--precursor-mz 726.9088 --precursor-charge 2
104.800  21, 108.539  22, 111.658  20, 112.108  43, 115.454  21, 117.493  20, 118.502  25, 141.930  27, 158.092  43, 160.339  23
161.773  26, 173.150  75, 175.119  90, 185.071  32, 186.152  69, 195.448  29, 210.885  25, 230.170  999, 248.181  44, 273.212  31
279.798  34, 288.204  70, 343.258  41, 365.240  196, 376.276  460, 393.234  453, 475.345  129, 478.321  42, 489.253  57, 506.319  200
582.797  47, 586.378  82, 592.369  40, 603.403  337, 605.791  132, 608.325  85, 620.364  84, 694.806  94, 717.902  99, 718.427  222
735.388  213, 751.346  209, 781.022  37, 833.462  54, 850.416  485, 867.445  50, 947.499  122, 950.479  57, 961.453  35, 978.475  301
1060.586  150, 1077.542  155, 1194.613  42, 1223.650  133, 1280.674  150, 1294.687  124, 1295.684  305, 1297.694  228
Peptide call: (+229.16)-YLNDDQVK(+229.16)
Conf.: 99%
Elemental formula: C59[13C]8H107N13[15N]2O20
Monoisotopic mass: 1451.8026 Da
Matched intensity: 66%
Bonds covered: 7 of 7
Protein: Splicing factor U2AF subunit (U2AF2, A0A8C0LZ00)
Position in protein: 269-276
Organism: Canis lupus
Neutral mass: 1451.803 Da
Residues the ladder does not order: none
Ion assignments: 376.276 [y1 +K(+229.16)] | 475.345 [y2 +V] | 603.403 [y3 +Q] | 718.427 [y4 +D] | 833.462 [y5 +D] | 947.499 [y6 +N] | 1060.586 [y7 +L] | 393.234 [b1 +(+229.16)-Y] | 506.319 [b2 +L] | 620.364 [b3 +N] | 735.388 [b4 +D] | 850.416 [b5 +D] | 978.475 [b6 +Q] | 1077.542 [b7 +V] | 586.378 [y3-NH3] | 961.453 [b6-NH3] | 365.240 [a1] | 478.321 [a2] | 592.369 [a3] | 950.479 [a6] | 717.902 [prec-H2O(2+)] | 230.170 [intact tag]

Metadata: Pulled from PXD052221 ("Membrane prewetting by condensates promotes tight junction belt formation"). The sample was prepared from Canis lupus familiaris. Conditions of this sample: strain: MDCK-II. Digestion protease: trypsin. The data come from Orbitrap Fusion Lumos.